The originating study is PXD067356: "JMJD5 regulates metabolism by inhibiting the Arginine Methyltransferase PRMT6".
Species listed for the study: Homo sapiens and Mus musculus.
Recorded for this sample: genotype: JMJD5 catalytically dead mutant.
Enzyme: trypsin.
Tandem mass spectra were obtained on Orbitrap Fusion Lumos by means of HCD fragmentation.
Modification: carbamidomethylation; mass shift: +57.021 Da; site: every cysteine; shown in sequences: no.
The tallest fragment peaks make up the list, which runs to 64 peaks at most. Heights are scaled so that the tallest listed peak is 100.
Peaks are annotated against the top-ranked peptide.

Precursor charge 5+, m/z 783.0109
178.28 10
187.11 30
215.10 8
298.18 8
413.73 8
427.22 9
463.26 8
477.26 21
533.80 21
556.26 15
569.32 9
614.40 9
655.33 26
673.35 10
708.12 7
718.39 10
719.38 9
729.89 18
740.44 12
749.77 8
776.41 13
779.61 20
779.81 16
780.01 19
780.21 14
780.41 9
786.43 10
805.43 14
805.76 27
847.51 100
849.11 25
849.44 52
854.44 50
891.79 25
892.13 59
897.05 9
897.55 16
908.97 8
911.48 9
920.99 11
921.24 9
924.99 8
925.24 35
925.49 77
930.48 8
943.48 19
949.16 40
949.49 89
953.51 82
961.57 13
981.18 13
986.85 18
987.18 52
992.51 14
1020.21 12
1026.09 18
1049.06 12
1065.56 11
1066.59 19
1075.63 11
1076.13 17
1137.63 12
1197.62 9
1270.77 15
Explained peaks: a2 (187.11), b2 (215.10), b9++ (477.26), b10++ (533.80), b11++ (569.32), y12++ (673.35), y6 (718.39), y13++ (729.89), y20+++ (776.41), prec-NH3^5 (779.61), prec-NH3^5 13C (779.81), prec-NH3^5 13C2 (780.01), prec-NH3^5 13C3 (780.21), y14++ (786.43), y21+++ (805.43), y21+++ 13C (805.76), y22+++ (849.11), y22+++ 13C (849.44), b8 (854.44), y23+++ (891.79), y23+++ 13C (892.13), y16++ (930.48), y25+++ (949.16), y25+++ 13C (949.49), b9 (953.51), y26+++ (986.85), y26+++ 13C (987.18), b10 (1066.59), b11 (1137.63)
Top candidate: DVDGRTPLVLATQMSRPTICQLLIDRGADVNSRDK [fairly high]
PTMs: only the fixed ones; Theoretical neutral mass: 3910.0153 Da; Precursor mass error: +0.7 ppm; Share of listed intensity explained: 57%; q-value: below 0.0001; Protein match: Uveal autoantigen with coiled-coil domains and ankyrin repeats (UACA, Q9BZF9); Precursor neutral mass: 3910.018 Da; Residues whose order the peaks leave open: D1-V2, D3-L8, R16-I19, C20-Q21, I24-D29, V30-K35